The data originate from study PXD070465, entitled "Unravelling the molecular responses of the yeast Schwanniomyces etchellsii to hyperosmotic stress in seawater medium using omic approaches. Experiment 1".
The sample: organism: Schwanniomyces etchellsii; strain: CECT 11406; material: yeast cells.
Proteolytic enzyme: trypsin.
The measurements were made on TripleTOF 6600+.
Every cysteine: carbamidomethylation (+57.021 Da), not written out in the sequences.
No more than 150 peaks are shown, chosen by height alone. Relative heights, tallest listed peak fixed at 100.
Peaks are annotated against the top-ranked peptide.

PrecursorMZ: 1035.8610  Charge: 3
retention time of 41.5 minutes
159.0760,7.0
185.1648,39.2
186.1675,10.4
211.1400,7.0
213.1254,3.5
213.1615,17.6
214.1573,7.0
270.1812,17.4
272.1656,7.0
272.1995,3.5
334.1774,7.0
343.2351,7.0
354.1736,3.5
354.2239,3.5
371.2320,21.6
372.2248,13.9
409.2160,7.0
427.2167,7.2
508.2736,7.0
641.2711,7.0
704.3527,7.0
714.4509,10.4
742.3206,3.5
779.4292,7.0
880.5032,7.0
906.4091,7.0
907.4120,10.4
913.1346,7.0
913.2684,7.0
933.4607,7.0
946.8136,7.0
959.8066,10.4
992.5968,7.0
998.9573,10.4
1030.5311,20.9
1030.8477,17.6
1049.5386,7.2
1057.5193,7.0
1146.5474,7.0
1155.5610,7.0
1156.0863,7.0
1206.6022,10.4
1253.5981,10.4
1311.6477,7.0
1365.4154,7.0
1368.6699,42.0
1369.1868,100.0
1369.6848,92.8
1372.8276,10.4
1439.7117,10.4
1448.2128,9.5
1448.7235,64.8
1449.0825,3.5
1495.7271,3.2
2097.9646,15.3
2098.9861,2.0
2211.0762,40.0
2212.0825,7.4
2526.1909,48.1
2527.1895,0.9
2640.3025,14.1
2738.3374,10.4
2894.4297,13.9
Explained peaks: a2 at 185.1648, a2 M+1 at 186.1675, b2 at 213.1615, b3 at 270.1812, a4 at 343.2351, b4 at 371.2320, y6 at 704.3527, b8-H2O at 779.4292
Assignment: VLGTPIDTVITTEDRELFAQAMEEIGEK
Estimated confidence: tentative
Precursor neutral mass: 3104.561 Da